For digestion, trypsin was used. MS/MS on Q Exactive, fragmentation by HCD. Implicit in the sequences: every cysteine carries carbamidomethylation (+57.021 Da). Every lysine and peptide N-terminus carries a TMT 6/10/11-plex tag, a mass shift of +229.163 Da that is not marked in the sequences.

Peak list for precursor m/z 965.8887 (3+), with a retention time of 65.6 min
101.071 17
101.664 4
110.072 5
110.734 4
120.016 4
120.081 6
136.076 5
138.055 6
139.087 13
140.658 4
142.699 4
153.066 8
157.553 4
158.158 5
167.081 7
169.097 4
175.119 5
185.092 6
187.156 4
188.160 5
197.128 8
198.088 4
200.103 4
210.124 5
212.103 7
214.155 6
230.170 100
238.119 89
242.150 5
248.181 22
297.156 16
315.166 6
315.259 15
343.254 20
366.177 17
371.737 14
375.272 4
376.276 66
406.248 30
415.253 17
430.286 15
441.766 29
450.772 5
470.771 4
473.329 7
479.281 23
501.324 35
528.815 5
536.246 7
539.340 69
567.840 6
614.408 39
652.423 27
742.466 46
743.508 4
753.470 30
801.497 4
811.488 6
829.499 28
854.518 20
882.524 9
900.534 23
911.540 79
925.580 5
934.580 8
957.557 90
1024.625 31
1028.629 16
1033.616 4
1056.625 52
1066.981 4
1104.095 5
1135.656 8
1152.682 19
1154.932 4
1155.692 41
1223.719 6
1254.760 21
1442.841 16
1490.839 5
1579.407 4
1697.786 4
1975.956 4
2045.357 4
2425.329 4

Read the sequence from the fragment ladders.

The precursor ion (m/z 965.8887, charge 3+) has a neutral mass of 2894.644 Da.

y ladder, starting at 19.018 for water plus a proton, read from the C-terminus:
y1 376.276: +357.258 = K(+229.16)
y2 539.340: +163.064 = Y
y3 652.423: +113.083 = L/I
y4 753.470: +101.047 = T
y5 854.518: +101.048 = T
y6 911.540: +57.022 = G
y7 1024.625: +113.085 = L/I
y8 1152.682: +128.057 = Q
y9 1223.719: +71.037 = A
Subtracting the last y ion from MH+: 1671.93 = a gap, left open

b ladder from the N-terminus, baseline proton = 1.007:
b1 343.254: +342.247 = L/I with the terminal +229.16
b2 430.286: +87.032 = S
b3 501.324: +71.038 = A
b4 614.408: +113.084 = L/I
b5 742.466: +128.058 = Q
b6 829.499: +87.033 = S
b7 900.534: +71.035 = A
b8 957.557: +57.023 = G
b9 1056.625: +99.068 = V
b10 1155.692: +99.067 = V
b11 1254.760: +99.068 = V

b 1254.760 plus y 1223.719 differs from the neutral mass plus two protons by 418.18 = a gap, left open

Putting the steps together: LSALQSAGVVV[418.18]AQLGTTLYK. This is not a full sequence. Any L could be I.

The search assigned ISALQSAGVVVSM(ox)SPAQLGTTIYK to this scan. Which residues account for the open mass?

The gap of 418.18 is SM(ox)SP, calculated 418.152.
Peptide mass: 2894.619 Da (calculated).

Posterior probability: 90%
Labelled peaks: 101.071 (Imm-Q), 136.076 (Imm-Y), 167.081 (int SP-H2O), 169.097 (int PA), 185.092 (int SP), 200.103 (int AQ), 214.155 (int LQ-CO), 230.170 (tag ion), 242.150 (int LQ), 297.156 (int PAQ), 315.166 (int SAGV), 315.259 (a1), 343.254 (b1), 376.276 (y1), 430.286 (b2), 473.329 (a3), 501.324 (b3), 539.340 (y2), 567.840 (y8-H2O^2), 614.408 (b4), 652.423 (y3), 742.466 (b5), 753.470 (y4), 801.497 (a6), 811.488 (b6-H2O), 829.499 (b6), 854.518 (y5), 882.524 (b7-H2O), 900.534 (b7), 911.540 (y6), 957.557 (b8), 1024.625 (y7), 1028.629 (a9), 1056.625 (b9), 1135.656 (y8-NH3), 1152.682 (y8), 1155.692 (b10), 1223.719 (y9), 1254.760 (b11), 1490.839 (y12-CH4SO)